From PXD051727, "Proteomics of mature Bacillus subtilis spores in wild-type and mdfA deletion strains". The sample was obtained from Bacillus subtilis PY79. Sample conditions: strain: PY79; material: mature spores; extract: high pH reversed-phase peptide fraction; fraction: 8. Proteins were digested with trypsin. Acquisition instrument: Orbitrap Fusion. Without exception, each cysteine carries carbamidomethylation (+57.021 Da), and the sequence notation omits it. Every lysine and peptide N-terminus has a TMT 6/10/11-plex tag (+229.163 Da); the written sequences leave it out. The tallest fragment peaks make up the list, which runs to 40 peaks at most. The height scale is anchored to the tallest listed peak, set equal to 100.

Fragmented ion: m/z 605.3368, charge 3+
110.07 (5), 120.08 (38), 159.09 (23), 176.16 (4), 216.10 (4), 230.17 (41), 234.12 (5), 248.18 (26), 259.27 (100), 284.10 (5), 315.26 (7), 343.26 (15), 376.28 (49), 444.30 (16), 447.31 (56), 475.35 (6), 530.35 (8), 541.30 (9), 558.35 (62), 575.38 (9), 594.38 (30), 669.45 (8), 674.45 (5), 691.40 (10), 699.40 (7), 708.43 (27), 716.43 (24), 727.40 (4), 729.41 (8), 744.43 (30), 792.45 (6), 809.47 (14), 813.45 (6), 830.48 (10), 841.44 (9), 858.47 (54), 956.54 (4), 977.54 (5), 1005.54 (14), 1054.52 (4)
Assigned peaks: 376.28 y1 +K; 447.31 y2 +A; 594.38 y3 +F; 708.43 y4 +N; 809.47 y5 +T; 956.54 y6 +F; 343.26 b1 +I; 444.30 b2 +T; 558.35 b3 +N; 744.43 b4 +W; 858.47 b5 +N; 1005.54 b6 +F; 691.40 y4-17; 792.45 y5-17; 727.40 b4-17; 841.44 b5-17; 315.26 a1; 530.35 a3; 716.43 a4; 830.48 a5; 977.54 a6; 216.10 int. TN; 120.08 imm F; 159.09 imm W; 230.17 cleaved tag
Proposed peptide: ITNWNFTNFAK, probability 99%
PTMs: only the fixed ones
Calculated monoisotopic mass: 1812.9928 Da
Intensity explained: 73%
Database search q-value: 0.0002
Source protein: Iron-sulfur cluster assembly protein SufD (sufD, O32165)
Location: 51-61
Measured neutral mass: 1812.989 Da